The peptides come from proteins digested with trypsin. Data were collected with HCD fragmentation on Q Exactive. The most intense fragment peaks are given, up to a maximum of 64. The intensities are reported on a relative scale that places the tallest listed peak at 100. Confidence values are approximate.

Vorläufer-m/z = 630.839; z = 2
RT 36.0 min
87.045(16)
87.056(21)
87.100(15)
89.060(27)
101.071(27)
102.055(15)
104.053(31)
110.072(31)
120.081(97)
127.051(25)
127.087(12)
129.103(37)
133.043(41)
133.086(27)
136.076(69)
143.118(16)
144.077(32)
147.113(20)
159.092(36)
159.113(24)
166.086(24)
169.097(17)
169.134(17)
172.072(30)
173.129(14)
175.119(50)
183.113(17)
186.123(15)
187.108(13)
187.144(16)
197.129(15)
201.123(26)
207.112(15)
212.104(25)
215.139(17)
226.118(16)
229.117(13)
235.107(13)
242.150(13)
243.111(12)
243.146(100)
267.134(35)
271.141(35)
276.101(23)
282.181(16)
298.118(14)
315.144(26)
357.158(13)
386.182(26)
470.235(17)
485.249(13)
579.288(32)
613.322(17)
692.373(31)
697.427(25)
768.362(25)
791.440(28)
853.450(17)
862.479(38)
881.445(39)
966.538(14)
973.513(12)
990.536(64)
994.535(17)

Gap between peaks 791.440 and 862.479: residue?
The gap amounts to 71.039; the matching residue is alanine (A) at residue mass 71.037.

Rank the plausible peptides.
[Carbamidomethyl]-NVQAVLGAFER
Certainty: very likely, 90%

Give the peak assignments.
87.056 is N immonium; 101.071 is Q immonium; 102.055 is E immonium; 120.081 is F immonium; 144.077 is a1; 172.072 is b1; 175.119 is y1; 242.150 is int LGA; 243.146 is a2; 271.141 is b2; 470.235 is b4; 579.288 is y5; 692.373 is y6; 791.440 is y7; 862.479 is y8; 973.513 is y9-NH3; 990.536 is y9

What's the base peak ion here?
The peak at m/z 243.146 is assigned to a2, which represents the first 2 residues (NV), charge 1+, minus CO.

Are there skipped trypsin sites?
No missed cleavages.

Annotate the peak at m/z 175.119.
The ion observed at m/z 175.119 is y1. It represents the last residue (R), charge 1+.

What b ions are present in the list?
b1, b2 and b4.